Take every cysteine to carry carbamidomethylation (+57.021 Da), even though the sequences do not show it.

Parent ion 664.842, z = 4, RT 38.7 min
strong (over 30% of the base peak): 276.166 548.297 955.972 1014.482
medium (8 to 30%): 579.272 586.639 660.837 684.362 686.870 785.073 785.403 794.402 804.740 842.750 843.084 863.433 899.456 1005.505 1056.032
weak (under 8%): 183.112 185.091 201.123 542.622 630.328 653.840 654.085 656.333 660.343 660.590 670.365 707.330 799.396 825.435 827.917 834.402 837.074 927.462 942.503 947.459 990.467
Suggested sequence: LNGTLREDDNRILRPWQSSETR
Confidence in the match: 90%
Mods: none
Molecular formula: C111H182N38O38
Calculated monoisotopic mass: 2655.3477 Da
Species: Homo sapiens
Precursor neutral mass: 2655.339 Da
Residues whose order the peaks leave open: L1-D8, N10-R11, L13-R14, P15-W16, S18-E20, T21-R22
Fragment matches: 276.17 is y2 +TR, 579.27 is y5 +SSE, 707.33 is y6 +Q, 990.47 is y8 +PW, 630.33 is y10 2+ +LR, 686.87 is y11 2+ +I, 548.30 is y13 3+ +NR, 586.64 is y14 3+ +D, 899.46 is b8, 1014.48 is b9 +D, 794.40 is b20 3+, 825.44 is b14-NH3 2+, 660.34 is precursor-H2O 4+, 660.59 is precursor-NH3 4+, 660.84 is precursor-NH3 4+ isotope

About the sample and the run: Sample organism: Homo sapiens. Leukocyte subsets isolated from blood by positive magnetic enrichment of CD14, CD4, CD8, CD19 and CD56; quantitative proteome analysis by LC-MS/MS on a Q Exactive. Sample details: clinical group: rheumatoid arthritis; material: CD14+ monocytes; method: LC-MS/MS Q Exactive. Protease for the digest: trypsin. Fragmentation type: HCD.